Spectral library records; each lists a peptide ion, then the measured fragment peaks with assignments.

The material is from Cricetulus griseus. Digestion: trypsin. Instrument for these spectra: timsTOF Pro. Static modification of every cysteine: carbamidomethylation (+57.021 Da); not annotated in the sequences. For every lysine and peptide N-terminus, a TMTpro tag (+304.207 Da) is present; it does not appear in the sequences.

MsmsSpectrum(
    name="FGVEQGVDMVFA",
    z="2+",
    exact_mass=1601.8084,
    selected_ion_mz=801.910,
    mzs=np.array([104.055, 120.081, 121.087, 136.074, 147.077, 158.093, 171.075, 185.125, 203.128, 205.100, 219.089, 237.123, 240.108, 253.243, 255.250, 257.214, 261.271, 263.276, 267.288, 268.137, 272.121, 281.134, 304.690, 313.188, 335.148, 337.144, 345.196, 371.194, 382.169, 396.188, 400.182, 429.216, 435.236, 451.318, 509.303, 512.195, 526.293, 529.223, 559.791, 569.304, 580.374, 590.328, 607.364, 608.370, 650.375, 709.415, 736.408, 737.411, 763.464, 837.473, 865.468, 876.550, 903.473, 904.462, 906.464, 922.489, 938.466, 1021.564, 1135.585, 1136.587, 1267.628, 1360.758, 1604.933, 1971.033]),
    intensities=np.array([3, 100, 4, 8, 4, 9, 9, 3, 9, 5, 9, 8, 6, 38, 47, 82, 48, 61, 61, 3, 4, 5, 4, 11, 4, 3, 3, 5, 5, 2, 8, 3, 3, 4, 16, 3, 3, 5, 5, 3, 8, 4, 3, 64, 3, 6, 5, 82, 9, 3, 36, 3, 8, 4, 3, 72, 2, 19, 3, 46, 8, 3, 3, 3]),
    ion=["M immonium", "F immonium", "", "", "", "", "", "", "", "", "", "y2", "", "", "", "", "", "", "", "", "int GVD", "", "", "", "", "", "", "", "", "", "int QGVD", "", "", "", "b2", "", "", "", "", "", "a3", "", "", "b3", "", "a4", "", "b4", "", "a5", "b5", "", "", "", "", "b6", "", "b7", "", "b8", "b9", "", "", ""]
)
Confidence: 0.99

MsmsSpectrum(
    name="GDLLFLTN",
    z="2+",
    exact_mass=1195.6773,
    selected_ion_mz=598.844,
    mzs=np.array([110.069, 118.063, 120.082, 121.089, 124.073, 159.017, 173.146, 196.139, 199.072, 199.181, 202.152, 205.104, 215.136, 231.064, 234.110, 253.244, 255.252, 257.258, 259.264, 261.272, 265.284, 271.146, 305.218, 329.180, 343.144, 349.252, 373.293, 390.314, 406.262, 418.300, 421.288, 451.305, 453.121, 457.260, 476.260, 477.264, 547.334, 562.351, 564.386, 565.327, 589.234, 590.345, 616.370, 619.370, 631.292, 631.404, 661.349, 675.435, 694.370, 702.435, 703.430, 732.427, 762.474, 764.391, 775.418, 802.403, 822.519, 823.509, 834.472, 849.487, 850.498, 867.429, 885.540, 1010.468]),
    intensities=np.array([6, 4, 90, 7, 4, 5, 6, 3, 13, 2, 4, 10, 2, 5, 6, 65, 82, 84, 100, 75, 84, 8, 7, 4, 4, 5, 4, 3, 3, 2, 2, 5, 4, 3, 2, 37, 2, 14, 6, 3, 2, 79, 3, 4, 2, 2, 3, 15, 6, 2, 92, 4, 2, 3, 2, 3, 8, 2, 2, 2, 29, 2, 2, 2]),
    ion=["", "", "F immonium", "", "", "", "", "", "", "", "", "", "", "", "y2", "", "", "", "", "", "", "", "", "y3-H2O", "", "", "", "", "", "", "", "", "", "", "", "b2", "", "a3", "", "", "", "b3", "", "", "", "", "", "a4", "", "", "b4", "", "", "", "", "", "", "", "", "", "b5", "", "", ""]
)
Confidence: 0.90

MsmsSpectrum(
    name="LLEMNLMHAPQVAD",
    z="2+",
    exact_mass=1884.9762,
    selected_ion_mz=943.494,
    mzs=np.array([104.054, 110.072, 115.087, 136.081, 141.099, 159.095, 198.124, 200.141, 201.119, 209.103, 226.120, 228.137, 230.171, 253.244, 255.250, 259.265, 261.270, 265.284, 325.190, 337.235, 341.214, 361.201, 363.229, 365.223, 396.223, 418.298, 453.254, 529.261, 600.298, 629.857, 648.318, 660.426, 737.351, 752.410, 791.422, 816.453, 833.959, 842.456, 877.983, 905.506, 1018.585, 1073.579, 1149.630, 1268.694, 1286.687, 1339.692, 1357.727, 1359.724, 1382.723, 1455.748, 1495.807, 1509.856, 1582.839, 1653.925, 1681.910, 1724.006, 1752.942, 1806.909, 1820.064, 1868.957, 1884.028, 1884.613, 1885.979, 1887.984]),
    intensities=np.array([2, 18, 4, 1, 2, 2, 3, 2, 2, 2, 4, 1, 1, 15, 17, 18, 17, 20, 1, 1, 1, 1, 1, 2, 2, 1, 1, 9, 2, 1, 1, 2, 2, 1, 1, 1, 1, 1, 2, 4, 4, 1, 5, 2, 12, 1, 16, 1, 5, 2, 3, 1, 12, 5, 16, 2, 11, 1, 1, 5, 9, 2, 100, 3]),
    ion=["M immonium", "H immonium", "", "", "", "", "", "", "", "", "", "", "", "", "", "", "", "", "", "", "", "", "", "", "int APQV", "b1", "", "y5", "y6", "", "", "b3", "y7", "", "", "", "", "", "", "b5", "b6", "", "b7", "", "b8", "", "b9", "", "", "", "", "", "b11", "", "b12", "", "b13", "", "", "", "", "", "p", ""]
)
Confidence: 0.99